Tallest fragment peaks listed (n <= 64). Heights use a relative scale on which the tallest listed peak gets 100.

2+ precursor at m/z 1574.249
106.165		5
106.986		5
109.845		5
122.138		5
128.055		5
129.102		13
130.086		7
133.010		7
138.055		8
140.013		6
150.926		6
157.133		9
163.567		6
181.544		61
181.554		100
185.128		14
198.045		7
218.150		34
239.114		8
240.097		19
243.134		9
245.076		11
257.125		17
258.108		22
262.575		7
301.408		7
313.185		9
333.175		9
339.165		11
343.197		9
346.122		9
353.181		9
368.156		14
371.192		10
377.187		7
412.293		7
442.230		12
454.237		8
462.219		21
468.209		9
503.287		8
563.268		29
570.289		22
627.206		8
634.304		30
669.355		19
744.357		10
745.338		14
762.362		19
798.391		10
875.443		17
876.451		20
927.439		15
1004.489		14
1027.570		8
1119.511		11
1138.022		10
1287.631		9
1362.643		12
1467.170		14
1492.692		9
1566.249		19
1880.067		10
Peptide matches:
1) ALEQQVEEMKTQLEELEDELQATEDAK 0.99
Modifications: none
Formula: C131H215N33O54S
Backbone bonds with an ion: 16 of 26
Residues whose order the peaks leave open: A1-L2, E3-Q4, M9-T11, Q12-E17, A26-K27
Peak assignments: y1-H2O (129.10); y1-NH3 (130.09); a2 (157.13); b2 (185.13); y2 (218.15); int LQA (313.19); y3 (333.18); int TQL (343.20); int TED (346.12); int LEQ-H2O (353.18); int LEQ (371.19); b4 (442.23); y4 (462.22); y5 (563.27); b5 (570.29); y6 (634.30); b6 (669.36); y7-H2O (744.36); y7-NH3 (745.34); y7 (762.36); b7 (798.39); y8 (875.44); b8 (927.44); y9 (1004.49); y10 (1119.51); b11 (1287.63); b26-NH3++ (1492.69)

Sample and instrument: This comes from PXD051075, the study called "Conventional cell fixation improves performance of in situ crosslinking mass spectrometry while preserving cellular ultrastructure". The study's record names Escherichia coli and Homo sapiens. Sample conditions: strain: A549; material: cells; treatment: no fixation; dose: 1 mM labeling reagent; time: 30 min labeling; medium: Ham's F-12K with 10% FBS. Protease for the digest: trypsin. The peptide ions were fragmented by HCD; the mass spectrometer was Orbitrap Eclipse.